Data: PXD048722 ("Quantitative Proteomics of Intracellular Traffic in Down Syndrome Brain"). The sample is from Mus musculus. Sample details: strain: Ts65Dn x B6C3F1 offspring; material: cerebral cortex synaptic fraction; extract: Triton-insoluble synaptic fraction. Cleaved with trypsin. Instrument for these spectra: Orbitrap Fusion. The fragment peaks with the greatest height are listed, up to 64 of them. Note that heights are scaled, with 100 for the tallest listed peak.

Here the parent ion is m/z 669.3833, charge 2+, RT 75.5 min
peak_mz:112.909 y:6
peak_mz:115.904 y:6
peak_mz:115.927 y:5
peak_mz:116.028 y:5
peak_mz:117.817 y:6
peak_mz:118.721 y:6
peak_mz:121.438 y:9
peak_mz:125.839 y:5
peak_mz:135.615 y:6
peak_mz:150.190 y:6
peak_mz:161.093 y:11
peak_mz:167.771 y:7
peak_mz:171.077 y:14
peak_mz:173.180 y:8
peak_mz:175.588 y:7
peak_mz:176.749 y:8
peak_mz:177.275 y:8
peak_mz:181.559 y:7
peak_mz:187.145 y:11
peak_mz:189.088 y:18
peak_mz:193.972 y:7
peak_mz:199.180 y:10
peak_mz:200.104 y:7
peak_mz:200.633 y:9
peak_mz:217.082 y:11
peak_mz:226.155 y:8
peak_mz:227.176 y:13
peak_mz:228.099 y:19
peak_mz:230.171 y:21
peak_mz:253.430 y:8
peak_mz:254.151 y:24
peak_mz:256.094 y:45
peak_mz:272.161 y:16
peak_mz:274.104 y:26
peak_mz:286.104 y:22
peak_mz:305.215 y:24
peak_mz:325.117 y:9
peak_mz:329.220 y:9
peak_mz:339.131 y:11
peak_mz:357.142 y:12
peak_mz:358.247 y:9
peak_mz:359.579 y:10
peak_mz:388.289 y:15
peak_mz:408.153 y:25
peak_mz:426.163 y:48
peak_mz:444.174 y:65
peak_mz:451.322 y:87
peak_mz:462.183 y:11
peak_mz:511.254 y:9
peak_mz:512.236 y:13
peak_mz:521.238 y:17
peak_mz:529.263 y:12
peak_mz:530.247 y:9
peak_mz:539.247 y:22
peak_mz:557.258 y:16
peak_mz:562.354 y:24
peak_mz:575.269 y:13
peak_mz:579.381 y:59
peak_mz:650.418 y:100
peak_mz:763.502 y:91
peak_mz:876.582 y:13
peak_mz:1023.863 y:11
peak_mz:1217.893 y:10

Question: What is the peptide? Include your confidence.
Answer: STDGTILAQK[TMTpro] (confident)

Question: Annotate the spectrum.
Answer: [(650.418, "y(3)"), (763.502, "y(4)"), (451.322, "y(1)"), (444.174, "b(5)-H2O"), (579.381, "y(2)"), (256.094, "int. TDG-H2O"), (274.104, "int. TDG"), (254.151, "int. GTI-H2O"), (562.354, "y(2)-NH3"), (305.215, "whole tag"), (286.104, "b(3)-H2O"), (189.088, "b(2)"), (557.258, "b(6)-H2O"), (272.161, "int. GTI"), (171.077, "b(2)-H2O"), (876.582, "y(5)"), (575.269, "b(6)"), (227.176, "int. IL"), (462.183, "b(5)"), (217.082, "int. TD"), (161.093, "a(2)"), (199.180, "int. IL-CO"), (200.104, "int. AQ")]

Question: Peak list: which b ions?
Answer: b2, b5 and b6.